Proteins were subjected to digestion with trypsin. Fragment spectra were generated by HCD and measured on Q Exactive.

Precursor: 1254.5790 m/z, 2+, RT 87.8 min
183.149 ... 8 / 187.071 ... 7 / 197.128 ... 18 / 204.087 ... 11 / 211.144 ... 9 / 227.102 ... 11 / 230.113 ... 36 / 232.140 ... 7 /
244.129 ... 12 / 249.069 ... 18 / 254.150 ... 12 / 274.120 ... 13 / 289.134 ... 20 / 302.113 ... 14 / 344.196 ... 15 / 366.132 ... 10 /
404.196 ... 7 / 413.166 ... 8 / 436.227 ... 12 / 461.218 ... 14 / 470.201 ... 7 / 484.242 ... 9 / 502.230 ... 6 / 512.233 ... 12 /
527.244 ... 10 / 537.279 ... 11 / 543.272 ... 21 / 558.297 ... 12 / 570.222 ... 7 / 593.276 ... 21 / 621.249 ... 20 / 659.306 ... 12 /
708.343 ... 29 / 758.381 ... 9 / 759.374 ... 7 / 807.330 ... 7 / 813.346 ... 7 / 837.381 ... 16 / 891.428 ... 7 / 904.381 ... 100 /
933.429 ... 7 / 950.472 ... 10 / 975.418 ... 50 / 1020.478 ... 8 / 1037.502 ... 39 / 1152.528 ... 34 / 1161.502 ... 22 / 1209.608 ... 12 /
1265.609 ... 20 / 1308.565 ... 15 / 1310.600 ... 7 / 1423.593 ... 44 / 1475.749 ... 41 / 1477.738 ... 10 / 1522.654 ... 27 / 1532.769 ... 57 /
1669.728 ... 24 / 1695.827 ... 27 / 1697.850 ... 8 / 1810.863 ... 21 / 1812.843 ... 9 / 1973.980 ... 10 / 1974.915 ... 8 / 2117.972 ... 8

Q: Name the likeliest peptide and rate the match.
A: SGVFGSYDYGPLLDSLEGNTGFGR - probable, 90%

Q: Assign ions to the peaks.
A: 232.140 (y2), 436.227 (y4), 537.279 (y5), 708.343 (y7), 837.381 (y8), 950.472 (y9), 1037.502 (y10), 1152.528 (y11), 1265.609 (y12), 1475.749 (y14), 1532.769 (y15), 1695.827 (y16), 1810.863 (y17), 2117.972 (y20), 244.129 (b3), 813.346 (b8), 1020.478 (y10-NH3), 758.381 (y15-NH3 2+), 366.132 (int SYD)

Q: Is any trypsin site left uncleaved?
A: No site was missed.